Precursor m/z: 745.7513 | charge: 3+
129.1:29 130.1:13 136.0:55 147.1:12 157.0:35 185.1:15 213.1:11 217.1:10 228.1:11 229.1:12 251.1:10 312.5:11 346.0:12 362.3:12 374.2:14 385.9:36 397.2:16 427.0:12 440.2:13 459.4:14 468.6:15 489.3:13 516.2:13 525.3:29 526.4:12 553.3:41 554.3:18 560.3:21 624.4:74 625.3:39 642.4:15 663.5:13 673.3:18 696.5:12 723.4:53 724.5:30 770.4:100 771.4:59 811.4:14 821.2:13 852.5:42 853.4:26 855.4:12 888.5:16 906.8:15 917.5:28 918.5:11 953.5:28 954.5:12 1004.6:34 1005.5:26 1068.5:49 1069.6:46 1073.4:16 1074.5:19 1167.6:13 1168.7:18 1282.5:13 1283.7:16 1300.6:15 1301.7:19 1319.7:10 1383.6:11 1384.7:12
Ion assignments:
- y1 +K, 147.1
- y3 +KV, 374.2
- y4 +D, 489.3
- y5 +A, 560.3
- y6 +L, 673.3
- y7 +P, 770.4
- y7^2, 385.9
- y8 +F, 917.5
- y8^2, 459.4
- y9 +S, 1004.6
- y10 +Y, 1167.6
- y11 +D, 1282.5
- y12 +T, 1383.6
- b3^2 +RVL, 185.1
- b4 +A, 440.2
- b5 +I, 553.3
- b6 +A, 624.4
- b7 +V, 723.4
- b7^2, 362.3
- b8 +E, 852.5
- b8^2, 427.0
- b9 +T, 953.5
- b10 +D, 1068.5
- y2-17, 229.1
- b12-18, 1300.6
- a5, 525.3
- a2 or y2-18, 228.1
- imm Y, 136.0
- b5+i, 554.3
- b6+i, 625.3
- b7+i, 724.5
- y7+i, 771.4
- b8+i, 853.4
- y8+i, 918.5
- b9+i, 954.5
- y9+i, 1005.5
Shortlist:
- RVLAIAVETDYSFPLADKVK (0.99)
Monoisotopic mass: 2234.2311 Da
Bonds covered: 16 of 19
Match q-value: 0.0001
Order not shown by the fragments: R1-L3, K18-V19

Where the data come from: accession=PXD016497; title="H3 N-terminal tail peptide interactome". The sample was obtained from Xenopus laevis. Protease used: trypsin. Fragmentation: HCD; instrument: Orbitrap Fusion. Fragments were measured at unit resolution, so match them within 0.5 m/z.